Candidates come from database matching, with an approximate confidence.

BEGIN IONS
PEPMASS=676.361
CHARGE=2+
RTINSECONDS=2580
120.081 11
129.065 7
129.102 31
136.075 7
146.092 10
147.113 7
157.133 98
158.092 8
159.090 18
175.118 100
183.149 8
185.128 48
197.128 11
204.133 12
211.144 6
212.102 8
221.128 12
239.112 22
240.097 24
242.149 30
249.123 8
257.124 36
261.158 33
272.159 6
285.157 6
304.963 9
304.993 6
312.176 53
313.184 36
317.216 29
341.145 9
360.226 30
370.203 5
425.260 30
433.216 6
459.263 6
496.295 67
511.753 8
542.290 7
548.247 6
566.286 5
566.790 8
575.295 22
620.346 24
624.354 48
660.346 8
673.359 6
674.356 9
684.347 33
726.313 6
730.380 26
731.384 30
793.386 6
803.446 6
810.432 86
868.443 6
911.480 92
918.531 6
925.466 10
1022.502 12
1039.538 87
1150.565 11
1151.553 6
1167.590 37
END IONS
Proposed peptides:
#1 ALQQTWQALHR	99%
Modifications: none | Chemical formula: C60H94N20O16 | Monoisotopic mass: 1350.7157 Da | Matched intensity: 63% | Bonds covered: 9 of 10 | From protein: Polyamine-modulated factor 1 (Pmf1, Q9CPV5)
Peak labels: 175.118: y1, 157.133: a2, 911.480: y7, 1039.538: y8, 810.432: y6, 496.295: y4, 312.176: y2, 185.128: b2, 624.354: y5, 1167.590: y9, 257.124: int. QQ, 313.184: b3, 425.260: y3, 242.149: int. LQ, 575.295: y9-H2O 2+, 159.090: imm(W), 1022.502: y8-NH3, 1150.565: y9-NH3, 158.092: y1-NH3, 542.290: b5

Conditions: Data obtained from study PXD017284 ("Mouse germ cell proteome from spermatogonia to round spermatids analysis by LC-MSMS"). Sample species: Mus musculus. Sample details: material: male germ cells; fraction: fraction 5. Enzyme used for proteolysis: trypsin. Which instrument and fragmentation? Q Exactive HF and HCD.